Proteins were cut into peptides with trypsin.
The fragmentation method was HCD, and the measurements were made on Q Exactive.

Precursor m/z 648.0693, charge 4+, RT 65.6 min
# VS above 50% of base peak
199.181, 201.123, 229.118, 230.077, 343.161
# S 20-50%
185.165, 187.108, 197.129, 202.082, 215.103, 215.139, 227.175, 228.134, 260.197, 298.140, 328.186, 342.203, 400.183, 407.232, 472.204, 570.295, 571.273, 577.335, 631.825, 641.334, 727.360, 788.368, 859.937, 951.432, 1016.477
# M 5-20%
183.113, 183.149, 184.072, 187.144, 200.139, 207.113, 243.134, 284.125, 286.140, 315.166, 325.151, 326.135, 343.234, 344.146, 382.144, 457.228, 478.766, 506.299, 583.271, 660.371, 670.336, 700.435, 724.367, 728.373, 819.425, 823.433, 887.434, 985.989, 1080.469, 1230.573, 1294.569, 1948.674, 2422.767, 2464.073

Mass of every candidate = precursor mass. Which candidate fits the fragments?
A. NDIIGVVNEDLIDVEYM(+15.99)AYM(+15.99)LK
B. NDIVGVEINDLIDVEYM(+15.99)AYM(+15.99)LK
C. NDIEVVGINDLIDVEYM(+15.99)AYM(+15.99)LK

C, i.e. NDIEVVGINDLIDVEYM(+15.99)AYM(+15.99)LK.

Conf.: 0.99
What each peak is: 202.082 is a2 | 230.077 is b2 | 260.197 is y2 | 315.166 is a3 | 325.151 is b3-H2O | 326.135 is b3-NH3 | 328.186 is int. EVV | 342.203 is int. IEV | 343.161 is b3 | 343.234 is y3-CH4SO | 344.146 is int. DVE | 382.144 is int. YM(+15.99)A | 400.183 is int. GIND | 407.232 is y3 | 457.228 is int. DIEV | 472.204 is b4 | 506.299 is y4-CH4SO | 570.295 is y4 | 571.273 is b5 | 577.335 is y5-CH4SO | 641.334 is y5 | 670.336 is b6 | 724.367 is y6-CH4SO | 727.360 is b7 | 788.368 is y6 | 887.434 is y7-CH4SO | 951.432 is y7 | 1016.477 is y8-CH4SO | 1080.469 is y8 | 1230.573 is y10-CH4SO | 1294.569 is y10